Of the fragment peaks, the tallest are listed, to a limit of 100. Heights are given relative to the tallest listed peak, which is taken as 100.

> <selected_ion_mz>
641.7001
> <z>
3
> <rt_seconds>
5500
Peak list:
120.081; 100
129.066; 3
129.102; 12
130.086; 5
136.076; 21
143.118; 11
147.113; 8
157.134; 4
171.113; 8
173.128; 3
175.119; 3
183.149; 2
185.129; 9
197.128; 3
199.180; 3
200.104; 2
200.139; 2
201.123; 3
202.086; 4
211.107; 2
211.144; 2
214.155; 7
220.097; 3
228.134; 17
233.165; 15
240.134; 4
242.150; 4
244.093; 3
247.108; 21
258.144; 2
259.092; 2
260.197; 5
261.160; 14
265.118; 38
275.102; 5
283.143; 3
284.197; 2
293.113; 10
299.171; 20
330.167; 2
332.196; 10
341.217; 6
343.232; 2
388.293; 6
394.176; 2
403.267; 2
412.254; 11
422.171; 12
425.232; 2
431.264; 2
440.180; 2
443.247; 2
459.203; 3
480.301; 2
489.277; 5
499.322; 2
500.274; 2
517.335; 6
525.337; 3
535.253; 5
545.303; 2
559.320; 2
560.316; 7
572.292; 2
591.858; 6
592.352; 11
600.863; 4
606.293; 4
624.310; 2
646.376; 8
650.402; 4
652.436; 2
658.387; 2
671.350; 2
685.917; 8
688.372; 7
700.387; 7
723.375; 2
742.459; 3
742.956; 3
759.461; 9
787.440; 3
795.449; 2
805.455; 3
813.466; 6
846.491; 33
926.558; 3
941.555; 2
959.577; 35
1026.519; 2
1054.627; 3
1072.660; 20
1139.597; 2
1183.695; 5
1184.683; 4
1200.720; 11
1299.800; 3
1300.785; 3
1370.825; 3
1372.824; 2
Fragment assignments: 147.113 [y1], 260.197 [y2], 388.293 [y3], 517.335 [y4], 646.376 [y5], 759.461 [y6], 846.491 [y7], 959.577 [y8], 1072.660 [y9], 1200.720 [y10], 600.863 [y10(2+)], 1299.800 [y11], 650.402 [y11(2+)], 1370.825 [y12], 685.917 [y12(2+)], 742.459 [y13(2+)], 293.113 [b2], 440.180 [b3], 624.310 [b5], 723.375 [b6], 129.102 [y1-H2O], 130.086 [y1-NH3], 499.322 [y4-H2O], 1183.695 [y10-NH3], 591.858 [y10-H2O(2+)], 592.352 [y10-NH3(2+)], 275.102 [b2-H2O], 422.171 [b3-H2O], 535.253 [b4-H2O], 606.293 [b5-H2O], 265.118 [a2], 143.118 [AV-CO internal], 157.134 [LA-CO internal], 171.113 [AV internal], 173.128 [LS-CO internal], 185.129 [LA internal], 200.139 [VQ-CO internal], 201.123 [LS internal], 214.155 [QI-CO internal], 228.134 [VQ internal], 233.165 [FL-CO internal], 240.134 [EK-H2O internal], 242.150 [QI internal], 258.144 [EK internal], 259.092 [EE internal], 261.160 [FL internal], 284.197 [LAV internal], 299.171 [AVQ internal], 330.167 [SLE internal], 332.196 [FLA internal], 341.217 [VQI internal], 412.254 [LAVQ internal], 431.264 [FLAV internal], 443.247 [LSLE internal], 500.274 [LEEK internal], 120.081 [imm F], 136.076 [imm Y], 742.956 [y13(2+) iso1]
Top hit: EYFLAVQILSLEEKIK
How sure: secure, 99%
Modified residues: none
Chemical formula: C91H147N19O26
Monoisotopic mass: 1922.0765 Da
Mass error: +1.0 ppm
Intensity explained: 80%
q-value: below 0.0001
Protein: PWWP domain-containing DNA repair factor 3A (PWWP3A, Q2TAK8)
Residues: 35-50
Precursor neutral mass: 1922.078 Da

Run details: This sample is of Homo sapiens origin. Experimental condition: strain: HEK-293T; material: nuclear extract; extract: mNeonGreen-Trap immunoprecipitation. Proteins were cut into peptides with trypsin. Note that the data were acquired on Orbitrap Exploris 480 with HCD fragmentation.